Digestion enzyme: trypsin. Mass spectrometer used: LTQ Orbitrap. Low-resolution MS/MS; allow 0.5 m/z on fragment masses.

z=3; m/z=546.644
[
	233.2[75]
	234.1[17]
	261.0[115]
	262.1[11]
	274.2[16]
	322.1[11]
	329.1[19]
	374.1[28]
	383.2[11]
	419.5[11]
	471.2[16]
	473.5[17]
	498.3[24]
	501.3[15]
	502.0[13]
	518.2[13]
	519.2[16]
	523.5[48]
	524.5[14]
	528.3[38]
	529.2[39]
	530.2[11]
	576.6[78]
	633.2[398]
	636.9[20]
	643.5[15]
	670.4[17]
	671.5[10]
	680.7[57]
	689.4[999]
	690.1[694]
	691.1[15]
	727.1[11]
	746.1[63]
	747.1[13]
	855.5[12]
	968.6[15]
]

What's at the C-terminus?
Arginine (R).

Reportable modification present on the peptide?
None to report.

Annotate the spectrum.
233.2: a2+ | 261.0: b2+ | 374.1: b3+ | 498.3: y8++ | 523.5: y4+ | 524.5: y4+ 13C | 576.6: y9++ | 633.2: y10++ | 680.7: y11-H2O++ | 689.4: y11++ | 746.1: y12++

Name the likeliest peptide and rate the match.
FLLLRPDLFSNFR - 0.99

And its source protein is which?
CBS domain-containing protein (OsJ_02391, A2ZUU7), residues 345 to 357; number of other genes with the same peptide: 2.

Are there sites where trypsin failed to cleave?
Zero.

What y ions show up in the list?
y4, y8, y9, y10, y11 and y12.

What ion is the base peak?
At m/z 689.4 the ion is y11++, which denotes the last 11 residues (LLRPDLFSNFR), charge 2+.